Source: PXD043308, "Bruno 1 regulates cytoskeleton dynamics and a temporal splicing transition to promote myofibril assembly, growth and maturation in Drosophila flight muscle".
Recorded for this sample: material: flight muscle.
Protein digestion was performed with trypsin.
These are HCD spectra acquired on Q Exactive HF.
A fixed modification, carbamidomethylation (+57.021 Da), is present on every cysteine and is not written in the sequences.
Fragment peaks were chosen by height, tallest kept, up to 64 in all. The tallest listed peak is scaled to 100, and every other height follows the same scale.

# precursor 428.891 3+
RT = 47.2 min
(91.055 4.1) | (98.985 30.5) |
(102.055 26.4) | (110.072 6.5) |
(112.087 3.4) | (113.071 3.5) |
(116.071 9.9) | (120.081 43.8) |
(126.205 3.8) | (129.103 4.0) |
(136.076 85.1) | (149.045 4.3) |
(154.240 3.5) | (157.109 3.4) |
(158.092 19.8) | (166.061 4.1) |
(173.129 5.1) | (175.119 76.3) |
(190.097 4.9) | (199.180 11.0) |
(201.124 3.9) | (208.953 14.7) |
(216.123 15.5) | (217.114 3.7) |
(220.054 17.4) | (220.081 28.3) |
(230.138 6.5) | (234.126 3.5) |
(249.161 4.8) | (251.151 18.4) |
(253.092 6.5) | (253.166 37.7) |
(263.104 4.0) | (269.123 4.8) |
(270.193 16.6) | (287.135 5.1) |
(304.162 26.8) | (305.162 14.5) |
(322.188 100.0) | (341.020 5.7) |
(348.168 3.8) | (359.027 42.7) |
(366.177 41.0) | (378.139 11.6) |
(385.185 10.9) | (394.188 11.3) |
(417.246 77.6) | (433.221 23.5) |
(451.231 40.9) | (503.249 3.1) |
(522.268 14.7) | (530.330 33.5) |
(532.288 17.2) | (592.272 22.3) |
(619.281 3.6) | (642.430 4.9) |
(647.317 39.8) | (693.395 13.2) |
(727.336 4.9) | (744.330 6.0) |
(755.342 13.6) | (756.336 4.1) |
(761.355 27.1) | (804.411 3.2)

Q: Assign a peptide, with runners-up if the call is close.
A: IHDPEYLIER
Match confidence: very strong, 99%
Not ruled out: none close

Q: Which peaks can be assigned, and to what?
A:
175.119: y1+
304.162: y2+
417.246: y3+
530.330: y4+
693.395: y5+
251.151: b2+
366.177: b3+
592.272: b5+
755.342: b6+
157.109: y1-H2O+
158.092: y1-NH3+
287.135: y2-NH3+
348.168: b3-H2O+
727.336: a6+
503.249: int PEYL
102.055: imm(E)
110.072: imm(H)
112.087: imm(R-NH3)
136.076: imm(Y)
Further peaks fit a co-eluting peptide: LRFDDNAEFR [z=3] - b2+ 270.193, y2+ 322.188, y3+ 451.231, y4+ 522.268, b4+ 532.288, b5+ 647.317, b6+ 761.355